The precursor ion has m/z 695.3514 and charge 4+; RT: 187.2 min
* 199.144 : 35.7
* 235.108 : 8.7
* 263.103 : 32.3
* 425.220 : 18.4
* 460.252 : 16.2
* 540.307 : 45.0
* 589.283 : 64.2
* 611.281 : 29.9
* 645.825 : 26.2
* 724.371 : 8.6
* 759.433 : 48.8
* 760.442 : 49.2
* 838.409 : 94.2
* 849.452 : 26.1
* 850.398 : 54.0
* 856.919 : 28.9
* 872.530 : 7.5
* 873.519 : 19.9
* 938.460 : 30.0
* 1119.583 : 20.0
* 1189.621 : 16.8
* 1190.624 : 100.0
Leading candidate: FDFDKSVVKPNSYGDIKNLADFMK
Estimated confidence: strong
PTMs: none
Formula: C127H192N30O38S
Monoisotopic mass: 2777.3735 Da
Precursor mass error: +1.1 ppm
Bonds covered: 8 of 23
Protein match: Outer membrane porin F (oprF, Q88L46)
Measured neutral mass: 2777.376 Da
Marked peaks:
425.220,y3
611.281,y5
724.371,y6
838.409,y7
540.307,y9^2
856.919,y15^2
263.103,b2
938.460,b8
850.398,b15^2
235.108,a2
199.144,internal-VV

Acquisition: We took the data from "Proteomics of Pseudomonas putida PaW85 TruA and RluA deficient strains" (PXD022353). The sample under study is from Pseudomonas putida KT2440. Experimental condition: strain: PaW85 (KT2440 isogenic); material: whole cells; genotype: rluA deletion; medium: M9 glucose + casamino acids; time: mid-log phase. Digestion was done with trypsin. Instrument for these spectra: LTQ Orbitrap XL.